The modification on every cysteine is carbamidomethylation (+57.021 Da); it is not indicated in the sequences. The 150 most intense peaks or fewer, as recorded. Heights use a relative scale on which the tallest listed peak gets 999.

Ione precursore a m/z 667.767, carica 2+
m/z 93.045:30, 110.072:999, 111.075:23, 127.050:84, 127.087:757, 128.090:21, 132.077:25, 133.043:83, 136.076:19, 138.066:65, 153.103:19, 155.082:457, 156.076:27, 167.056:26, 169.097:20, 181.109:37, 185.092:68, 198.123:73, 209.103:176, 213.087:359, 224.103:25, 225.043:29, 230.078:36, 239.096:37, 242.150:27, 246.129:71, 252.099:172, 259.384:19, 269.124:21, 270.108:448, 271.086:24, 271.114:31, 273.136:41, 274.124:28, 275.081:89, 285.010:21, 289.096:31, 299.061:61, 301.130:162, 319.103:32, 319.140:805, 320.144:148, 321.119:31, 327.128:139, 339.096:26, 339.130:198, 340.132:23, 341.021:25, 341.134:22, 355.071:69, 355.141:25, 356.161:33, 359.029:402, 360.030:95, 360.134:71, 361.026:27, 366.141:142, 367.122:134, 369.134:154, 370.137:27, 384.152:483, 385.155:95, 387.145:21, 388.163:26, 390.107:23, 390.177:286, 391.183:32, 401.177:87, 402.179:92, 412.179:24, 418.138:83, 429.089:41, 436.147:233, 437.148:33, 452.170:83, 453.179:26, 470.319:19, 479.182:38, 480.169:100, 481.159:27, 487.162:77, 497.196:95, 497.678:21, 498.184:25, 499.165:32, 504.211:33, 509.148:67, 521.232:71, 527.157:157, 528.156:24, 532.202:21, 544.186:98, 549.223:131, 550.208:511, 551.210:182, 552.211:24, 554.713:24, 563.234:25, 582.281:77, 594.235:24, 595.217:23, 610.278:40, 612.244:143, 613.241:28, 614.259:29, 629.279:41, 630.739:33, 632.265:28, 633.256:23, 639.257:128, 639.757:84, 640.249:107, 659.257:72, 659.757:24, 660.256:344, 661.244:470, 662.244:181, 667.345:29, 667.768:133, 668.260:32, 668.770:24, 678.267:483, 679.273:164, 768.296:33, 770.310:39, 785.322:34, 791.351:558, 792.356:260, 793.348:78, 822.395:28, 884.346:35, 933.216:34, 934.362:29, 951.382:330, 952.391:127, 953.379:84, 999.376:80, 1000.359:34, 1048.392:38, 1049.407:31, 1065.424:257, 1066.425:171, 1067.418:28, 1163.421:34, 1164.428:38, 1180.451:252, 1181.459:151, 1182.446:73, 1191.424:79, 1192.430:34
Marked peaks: 319.14 is y2, 390.18 is y3, 550.21 is y4, 678.27 is y5, 791.35 is y6, 951.38 is y7, 1065.42 is y8, 1180.45 is y9, 639.26 is y10^2, 155.08 is b2, 270.11 is b3, 384.15 is b4, 544.19 is b5, 785.32 is b7, 301.13 is y2-H2O, 532.20 is y4-H2O, 661.24 is y5-NH3, 934.36 is y7-NH3, 1048.39 is y8-NH3, 1163.42 is y9-NH3, 630.74 is y10-NH3^2, 252.10 is b3-H2O, 366.14 is b4-H2O, 367.12 is b4-NH3, 527.16 is b5-NH3, 768.30 is b7-NH3, 999.38 is b9-NH3, 127.09 is a2, 659.26 is precursor-NH3^2, 667.77 is precursor^2, 181.11 is int(AH-CO), 185.09 is int(PD-CO), 209.10 is int(AH), 213.09 is int(PD), 230.08 is int(DN), 242.15 is int(IQ), 246.13 is int(CI-CO), 274.12 is int(CI), 275.08 is int(NC), 289.10 is int(QC), 327.13 is int(PDN), 360.13 is int(QCA), 369.13 is int(CAH), 388.16 is int(NCI), 390.11 is int(DNC), 402.18 is int(CIQ), 487.16 is int(PDNC), 497.20 is int(QCAH), 110.07 is immonium H, 133.04 is immonium C(cam), 136.08 is immonium Y, 111.08 is immonium H iso1, 128.09 is a2 iso1, 271.11 is b3 iso1, 320.14 is y2 iso1, 370.14 is int(CAH) iso1, 385.16 is b4 iso1, 391.18 is y3 iso1, 528.16 is b5-NH3 iso1, 551.21 is y4 iso1, 552.21 is y4 iso2, 639.76 is y10^2 iso1, 659.76 is precursor-NH3^2 iso1, 662.24 is y5-NH3 iso1, 679.27 is y5 iso1, 792.36 is y6 iso1, 952.39 is y7 iso1, 1066.43 is y8 iso1, 1164.43 is y9-NH3 iso1, 1181.46 is y9 iso1
Rank 1: GPDNCIQCAHY
Probability correct: 99%
Explained intensity: 73%
Cleavages seen: 9 of 10
Precursor neutral mass: 1333.519 Da

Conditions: Species of origin: Homo sapiens. Sample details: material: cells; genotype: wild type EGFR; treatment: EGF; extract: EGFR immunoprecipitate; method: AP-MS, Q Exactive. MS/MS fragmentation: HCD.